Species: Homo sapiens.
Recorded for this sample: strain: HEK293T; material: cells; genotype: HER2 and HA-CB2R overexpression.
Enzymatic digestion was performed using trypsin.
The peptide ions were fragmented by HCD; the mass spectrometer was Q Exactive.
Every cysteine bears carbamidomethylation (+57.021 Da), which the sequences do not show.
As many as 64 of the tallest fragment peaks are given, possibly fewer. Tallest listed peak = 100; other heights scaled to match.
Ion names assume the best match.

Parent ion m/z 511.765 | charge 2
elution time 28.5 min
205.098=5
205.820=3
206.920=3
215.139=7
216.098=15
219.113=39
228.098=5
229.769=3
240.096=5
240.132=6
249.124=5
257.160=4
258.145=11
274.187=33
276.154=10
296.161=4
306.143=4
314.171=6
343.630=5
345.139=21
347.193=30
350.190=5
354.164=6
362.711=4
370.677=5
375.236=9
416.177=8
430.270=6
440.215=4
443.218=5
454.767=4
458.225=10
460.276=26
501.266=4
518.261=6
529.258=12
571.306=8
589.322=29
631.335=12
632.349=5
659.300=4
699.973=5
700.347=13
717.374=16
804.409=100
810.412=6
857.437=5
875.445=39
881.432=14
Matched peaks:
y2 +EK	276.154
y3 +A	347.193
y4 +I	460.276
y5 +E	589.322
y6 +Q	717.374
y7 +S	804.409
y8 +A	875.445
b2 +FA	219.113
b3 +S	306.143
y2-H2O	258.145
y5-H2O	571.306
y6-NH3	700.347
y6-H2O++	350.190
y8-H2O	857.437
b6-NH3	659.300
int SQ	216.098
int EIA-H2O	296.161
int EIA	314.171
int SQE	345.139
int ASQE	416.177
int SQEI	458.225
Candidate: FASQEIAEK (50%); else FASQELAEK (50%)